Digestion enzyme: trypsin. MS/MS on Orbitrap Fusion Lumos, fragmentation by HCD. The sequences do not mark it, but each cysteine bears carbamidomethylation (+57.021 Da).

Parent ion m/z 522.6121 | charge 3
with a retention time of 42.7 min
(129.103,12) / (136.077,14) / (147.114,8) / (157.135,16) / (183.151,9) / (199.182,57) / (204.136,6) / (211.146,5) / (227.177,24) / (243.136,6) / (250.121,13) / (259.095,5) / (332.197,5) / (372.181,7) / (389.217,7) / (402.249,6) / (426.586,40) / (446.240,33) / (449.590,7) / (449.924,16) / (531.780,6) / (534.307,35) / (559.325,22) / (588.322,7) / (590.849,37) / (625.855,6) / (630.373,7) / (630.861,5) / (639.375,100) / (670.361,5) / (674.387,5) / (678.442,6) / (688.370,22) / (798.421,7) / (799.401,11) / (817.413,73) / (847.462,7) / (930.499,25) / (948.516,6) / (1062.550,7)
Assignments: 147.11 [y(1) +K]; 847.46 [y(7)]; 948.52 [y(8) +T]; 1062.55 [y(9) +N]; 531.78 [y(9)++]; 588.32 [y(10)++ +L]; 129.10 [y(1)-H2O]; 930.50 [y(8)-H2O]; 250.12 [a(2)]; 136.08 [immonium Y]
Candidates:
1) NYLLNTSEEQVKK | fairly confident
PTMs: none
Elemental formula: C68H112N18O24
Precursor mass error: +3.1 ppm
Share of listed intensity explained: 15%
Stretches of unproven order: N1-L3, S7-K12